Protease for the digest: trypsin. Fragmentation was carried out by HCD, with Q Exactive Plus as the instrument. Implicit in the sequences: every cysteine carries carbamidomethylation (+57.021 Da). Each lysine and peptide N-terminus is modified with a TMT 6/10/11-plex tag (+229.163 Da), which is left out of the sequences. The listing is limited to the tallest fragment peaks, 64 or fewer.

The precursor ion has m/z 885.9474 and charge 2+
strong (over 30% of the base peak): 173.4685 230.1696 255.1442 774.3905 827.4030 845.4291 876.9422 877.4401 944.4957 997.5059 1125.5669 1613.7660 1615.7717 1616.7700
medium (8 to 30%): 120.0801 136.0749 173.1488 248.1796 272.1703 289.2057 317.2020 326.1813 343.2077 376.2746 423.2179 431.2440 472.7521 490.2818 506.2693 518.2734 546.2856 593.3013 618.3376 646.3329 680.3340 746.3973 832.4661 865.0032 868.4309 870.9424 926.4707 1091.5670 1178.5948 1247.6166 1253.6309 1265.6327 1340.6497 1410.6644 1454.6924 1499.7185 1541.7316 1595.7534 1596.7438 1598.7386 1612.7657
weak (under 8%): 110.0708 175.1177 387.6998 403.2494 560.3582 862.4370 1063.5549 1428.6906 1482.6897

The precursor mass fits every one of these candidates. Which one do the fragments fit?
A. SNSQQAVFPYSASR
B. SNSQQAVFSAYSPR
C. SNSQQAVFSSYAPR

The answer is C. Matched b and y ion counts: 17 for A, 21 for B and 25 for C.

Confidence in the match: 0.99
Marked peaks:
175.1177	y1 +R
272.1703	y2 +P
343.2077	y3 +A
506.2693	y4 +Y
593.3013	y5 +S
680.3340	y6 +S
827.4030	y7 +F
926.4707	y8 +V
997.5059	y9 +A
1125.5669	y10 +Q
1253.6309	y11 +Q
1340.6497	y12 +S
1454.6924	y13 +N
317.2020	b1 +S
431.2440	b2 +N
518.2734	b3 +S
646.3329	b4 +Q
774.3905	b5 +Q
845.4291	b6 +A
944.4957	b7 +V
1091.5670	b8 +F
1178.5948	b9 +S
1265.6327	b10 +S
1428.6906	b11 +Y
1499.7185	b12 +A
255.1442	y2-17
326.1813	y3-17
1247.6166	b10-18
1410.6644	b11-18
1482.6897	b12-17
289.2057	a1
403.2494	a2
490.2818	a3
618.3376	a4
746.3973	a5
876.9422	parent-18^2
877.4401	parent-17^2
120.0801	immonium F
136.0749	immonium Y
230.1696	intact tag